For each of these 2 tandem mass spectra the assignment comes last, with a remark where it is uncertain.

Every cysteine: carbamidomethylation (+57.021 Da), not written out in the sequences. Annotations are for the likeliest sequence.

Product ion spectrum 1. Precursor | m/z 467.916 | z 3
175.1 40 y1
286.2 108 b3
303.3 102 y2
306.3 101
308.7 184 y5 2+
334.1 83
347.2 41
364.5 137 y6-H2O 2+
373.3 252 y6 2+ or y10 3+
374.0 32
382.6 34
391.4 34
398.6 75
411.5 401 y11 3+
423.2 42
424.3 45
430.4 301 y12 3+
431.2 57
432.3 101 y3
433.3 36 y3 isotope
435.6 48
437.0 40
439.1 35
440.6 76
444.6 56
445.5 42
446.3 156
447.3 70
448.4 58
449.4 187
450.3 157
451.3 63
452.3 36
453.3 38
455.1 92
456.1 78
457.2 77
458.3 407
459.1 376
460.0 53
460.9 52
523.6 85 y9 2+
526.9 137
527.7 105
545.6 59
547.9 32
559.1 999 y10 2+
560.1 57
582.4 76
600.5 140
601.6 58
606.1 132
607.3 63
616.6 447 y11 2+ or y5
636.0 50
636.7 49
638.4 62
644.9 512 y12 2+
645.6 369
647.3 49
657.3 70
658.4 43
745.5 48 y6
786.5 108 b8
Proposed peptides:
- IGN[Deamidated]AKGDEALEKR, very likely

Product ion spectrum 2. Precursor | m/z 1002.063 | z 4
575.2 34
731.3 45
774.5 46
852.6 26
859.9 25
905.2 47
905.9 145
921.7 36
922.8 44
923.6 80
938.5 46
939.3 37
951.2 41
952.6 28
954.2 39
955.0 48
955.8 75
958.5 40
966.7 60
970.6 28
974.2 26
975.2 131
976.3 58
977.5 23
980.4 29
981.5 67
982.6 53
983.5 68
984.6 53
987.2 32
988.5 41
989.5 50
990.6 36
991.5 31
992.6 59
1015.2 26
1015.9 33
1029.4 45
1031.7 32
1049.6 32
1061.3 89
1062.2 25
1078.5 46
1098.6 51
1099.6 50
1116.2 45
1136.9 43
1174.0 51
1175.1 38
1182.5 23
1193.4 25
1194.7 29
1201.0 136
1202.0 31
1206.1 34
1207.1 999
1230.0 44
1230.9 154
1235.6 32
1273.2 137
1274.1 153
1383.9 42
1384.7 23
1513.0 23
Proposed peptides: unknown

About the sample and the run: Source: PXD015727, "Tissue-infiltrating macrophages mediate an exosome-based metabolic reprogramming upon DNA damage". The sample under study is from Mus musculus. The study asks how persistent DNA damage in macrophages lacking the ERCC1-XPF repair endonuclease drives extracellular vesicle secretion and systemic metabolic changes. For proteomics, conditioned serum-free media from Ercc1-deficient (Er1F/-) and control (Er1F/+) bone marrow-derived macrophages were separated by SDS-PAGE. Each lane was cut into gel slices and analysed by label-free LC-MS/MS. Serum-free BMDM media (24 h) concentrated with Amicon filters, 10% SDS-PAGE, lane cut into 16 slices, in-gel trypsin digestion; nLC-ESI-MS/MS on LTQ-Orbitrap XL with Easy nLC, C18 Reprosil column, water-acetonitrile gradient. The digestion used trypsin. Fragments were measured at unit resolution, so match them within 0.5 m/z.